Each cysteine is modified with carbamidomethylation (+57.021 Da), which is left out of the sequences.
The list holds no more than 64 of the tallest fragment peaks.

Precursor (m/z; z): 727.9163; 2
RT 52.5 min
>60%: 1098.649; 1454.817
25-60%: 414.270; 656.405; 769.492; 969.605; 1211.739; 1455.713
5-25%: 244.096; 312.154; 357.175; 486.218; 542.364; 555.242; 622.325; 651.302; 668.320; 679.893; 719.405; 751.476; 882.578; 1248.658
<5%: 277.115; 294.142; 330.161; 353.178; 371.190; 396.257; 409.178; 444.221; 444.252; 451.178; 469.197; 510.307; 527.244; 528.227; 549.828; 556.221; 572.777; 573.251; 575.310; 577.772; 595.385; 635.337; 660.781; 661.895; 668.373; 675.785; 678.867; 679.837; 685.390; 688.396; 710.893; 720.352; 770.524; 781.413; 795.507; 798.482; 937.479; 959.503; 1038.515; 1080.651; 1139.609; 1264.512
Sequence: DQIESILNKPGLK (prob. 99%)
Chemical formula: C64H111N17O21; Calculated monoisotopic mass: 1453.8140 Da; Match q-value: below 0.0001; Observed mass: 1453.818 Da
Explained peaks: y4 at 414.270 | y5 at 542.364 | y6 at 656.405 | y7 at 769.492 | y8 at 882.578 | y9 at 969.605 | y10 at 1098.649 | y10++ at 549.828 | y11 at 1211.739 | b2 at 244.096 | b3 at 357.175 | b4 at 486.218 | b5 at 573.251 | y4-H2O at 396.257 | b4-NH3 at 469.197 | b5-H2O at 555.242 | b5-NH3 at 556.221 | b6-H2O at 668.320 | b7-H2O at 781.413 | parent-NH3++ at 719.405 | parent at 1454.817 | internal-QIE-H2O at 353.178 | internal-QIE at 371.190

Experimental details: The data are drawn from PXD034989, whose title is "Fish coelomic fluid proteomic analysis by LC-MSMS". The proteins were cleaved with trypsin. Instrument used: timsTOF Pro.